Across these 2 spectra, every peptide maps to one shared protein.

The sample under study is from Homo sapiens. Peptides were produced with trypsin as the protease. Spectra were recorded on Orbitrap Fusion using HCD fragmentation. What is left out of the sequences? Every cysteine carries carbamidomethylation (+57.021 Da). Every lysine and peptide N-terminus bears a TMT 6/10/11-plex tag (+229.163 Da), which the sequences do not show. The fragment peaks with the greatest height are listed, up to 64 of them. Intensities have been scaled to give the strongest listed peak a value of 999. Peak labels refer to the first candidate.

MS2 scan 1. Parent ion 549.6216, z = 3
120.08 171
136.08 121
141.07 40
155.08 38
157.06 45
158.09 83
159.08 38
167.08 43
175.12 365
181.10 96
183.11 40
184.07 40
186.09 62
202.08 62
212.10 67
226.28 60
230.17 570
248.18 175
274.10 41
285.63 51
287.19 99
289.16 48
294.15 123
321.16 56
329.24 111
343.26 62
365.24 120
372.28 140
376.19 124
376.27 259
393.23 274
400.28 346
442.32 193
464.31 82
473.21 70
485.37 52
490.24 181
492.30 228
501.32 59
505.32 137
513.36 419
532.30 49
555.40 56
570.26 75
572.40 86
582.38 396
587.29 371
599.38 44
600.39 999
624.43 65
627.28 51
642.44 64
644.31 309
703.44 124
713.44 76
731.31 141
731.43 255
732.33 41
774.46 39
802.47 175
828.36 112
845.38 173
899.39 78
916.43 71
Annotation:
155.08: internal-GP
158.09: y1-NH3
175.12: y1
184.07: internal-NS-H2O
186.09: internal-AN
202.08: internal-NS
212.10: internal-PN
230.17: tag ion
285.63: y5-NH3^2
287.19: b1
289.16: y2
294.15: y5^2
372.28: a2
376.19: y3
400.28: b2
473.21: y4-NH3
485.37: a3
490.24: y4
513.36: b3
570.26: y5-NH3
572.40: a4
582.38: b4-H2O
587.29: y5
600.39: b4
627.28: y6-NH3
644.31: y6
703.44: a5
731.43: b5
802.47: b6
828.36: y8-NH3
845.38: y8
899.39: y9-NH3
Best candidate: GILSMANSGPNSNR
Chance of being right: 99%

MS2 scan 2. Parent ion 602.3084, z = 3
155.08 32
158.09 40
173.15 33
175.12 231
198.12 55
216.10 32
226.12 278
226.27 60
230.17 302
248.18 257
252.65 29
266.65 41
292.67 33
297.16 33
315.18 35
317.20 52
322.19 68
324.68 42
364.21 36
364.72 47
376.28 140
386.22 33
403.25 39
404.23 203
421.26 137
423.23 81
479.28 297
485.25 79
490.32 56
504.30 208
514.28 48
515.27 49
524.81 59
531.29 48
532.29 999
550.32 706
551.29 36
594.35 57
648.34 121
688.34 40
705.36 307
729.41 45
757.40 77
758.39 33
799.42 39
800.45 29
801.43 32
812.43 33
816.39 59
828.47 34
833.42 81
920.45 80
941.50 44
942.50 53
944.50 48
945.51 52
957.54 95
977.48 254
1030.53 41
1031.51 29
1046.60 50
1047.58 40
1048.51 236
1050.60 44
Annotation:
155.08: internal-GP
158.09: y1-NH3
175.12: y1
198.12: internal-QP-CO
216.10: internal-SQ
226.12: internal-QP
230.17: tag ion
297.16: internal-PQA
317.20: b1
322.19: y2
324.68: y5^2
386.22: b2-H2O
404.23: b2
423.23: y3
504.30: a3
514.28: b3-H2O
532.29: b3
551.29: y4
648.34: y5
688.34: y6-NH3
705.36: y6
729.41: a5
757.40: b5
816.39: y7-NH3
833.42: y7
920.45: y8
977.48: y9
1048.51: y10
Best candidate: SSQPQAGSQGPQTFR
Chance of being right: 99%

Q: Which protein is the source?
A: RING-type E3 ubiquitin-protein ligase PPIL2 (PPIL2, Q13356).

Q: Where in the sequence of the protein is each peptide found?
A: GILSMANSGPNSNR (364-377), SSQPQAGSQGPQTFR (463-477).

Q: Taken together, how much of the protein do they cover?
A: 29 of the 520 residues, or 6%.